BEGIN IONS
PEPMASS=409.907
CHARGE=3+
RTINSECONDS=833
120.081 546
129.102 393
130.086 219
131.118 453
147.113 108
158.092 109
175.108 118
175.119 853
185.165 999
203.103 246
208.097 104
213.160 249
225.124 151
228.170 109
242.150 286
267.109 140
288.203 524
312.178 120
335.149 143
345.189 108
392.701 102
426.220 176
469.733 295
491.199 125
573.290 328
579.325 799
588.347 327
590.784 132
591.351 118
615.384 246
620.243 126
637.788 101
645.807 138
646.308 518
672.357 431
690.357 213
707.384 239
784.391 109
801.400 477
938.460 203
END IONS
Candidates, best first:
* LKQLVNEDLR (90%)
Mods: none; Molecular formula: C53H94N16O17; Matched intensity: 18%; Bonds covered: 3 of 9; Taxon: Homo sapiens; Stretches of unproven order: L1-V5, N6-D8
Assignments: y1 at 175.119; y2 at 288.203; y5 at 646.308; y1-NH3 at 158.092

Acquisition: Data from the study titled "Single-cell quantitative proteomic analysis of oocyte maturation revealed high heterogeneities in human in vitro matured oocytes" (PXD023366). Biological source: Homo sapiens. Recorded for this sample: material: oocyte (single cell); time: germinal vesicle stage; treatment: none (immature). The proteins had been digested by trypsin. Mass spectrometer Q Exactive HF, fragmentation HCD.